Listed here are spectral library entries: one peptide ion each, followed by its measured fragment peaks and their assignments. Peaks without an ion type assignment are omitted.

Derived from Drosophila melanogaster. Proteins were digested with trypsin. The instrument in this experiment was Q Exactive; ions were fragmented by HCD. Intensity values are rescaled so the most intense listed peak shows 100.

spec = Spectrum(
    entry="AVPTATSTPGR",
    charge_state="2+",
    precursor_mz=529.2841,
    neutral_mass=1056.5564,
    mz=[143.12, 145.10, 158.09, 171.11, 173.09, 175.12, 181.10, 199.11, 252.13, 270.14, 312.17, 329.19, 371.19, 430.24, 435.23, 444.23, 517.27, 618.32, 671.35, 689.36, 772.39, 790.40, 869.44, 887.46],
    intensity=[39, 4, 4, 64, 6, 18, 24, 42, 18, 10, 14, 15, 5, 11, 18, 61, 30, 52, 6, 100, 10, 78, 4, 46],
    label=["a2", "internal-TA-CO", "y1-NH3", "b2", "internal-TA", "y1", "internal-PT-H2O", "internal-PT", "internal-PTA-H2O", "internal-PTA", "y3-NH3", "y3", "internal-PTAT", "y4", "y9-H2O^2", "y9^2", "y5", "y6", "y7-H2O", "y7", "y8-H2O", "y8", "y9-H2O", "y9"]
)
ID confidence: 99%

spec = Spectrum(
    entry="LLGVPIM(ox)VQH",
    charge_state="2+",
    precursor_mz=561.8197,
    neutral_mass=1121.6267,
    mz=[110.07, 143.12, 156.08, 171.11, 183.15, 199.18, 211.14, 227.18, 267.11, 284.13, 284.20, 358.18, 370.69, 383.20, 457.25, 530.24, 585.31, 676.38, 740.37, 896.47],
    intensity=[40, 13, 23, 14, 16, 100, 12, 85, 15, 10, 94, 40, 19, 13, 20, 13, 17, 43, 58, 13],
    label=["H immonium", "internal-LG-CO", "y1", "internal-LG", "internal-PI-CO", "a2", "internal-PI", "b2", "y2-NH3", "y2", "b3", "internal-PIM(ox)", "y6^2", "y3", "internal-VPIM(ox)", "y4", "internal-PIM(ox)VQ", "y6-CH4SO", "y6", "y8"]
)
ID confidence: 99%

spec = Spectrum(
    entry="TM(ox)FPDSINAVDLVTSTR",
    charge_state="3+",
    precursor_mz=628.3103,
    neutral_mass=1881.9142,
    mz=[120.08, 158.09, 171.11, 173.13, 175.12, 186.09, 201.12, 228.13, 229.12, 249.09, 259.14, 300.12, 328.19, 363.20, 396.16, 464.25, 563.31, 598.28, 676.40, 677.26, 695.27, 790.34, 791.43, 808.35, 890.49, 922.40, 961.53, 993.43, 1075.58],
    intensity=[30, 14, 12, 9, 22, 9, 15, 7, 10, 31, 8, 10, 7, 15, 16, 58, 51, 7, 36, 13, 25, 8, 100, 14, 24, 8, 9, 7, 9],
    label=["F immonium", "y1-NH3", "internal-AV", "internal-SI-CO", "y1", "internal-NA", "internal-SI", "internal-IN", "internal-DL", "b2", "y2-NH3", "internal-PDS", "internal-VDL", "y3", "b3", "y4", "y5", "internal-PDSINA", "y6", "b6-H2O", "b6", "b7-H2O", "y7", "b7", "y8", "b8", "y9", "b9", "y10"]
)
ID confidence: 99%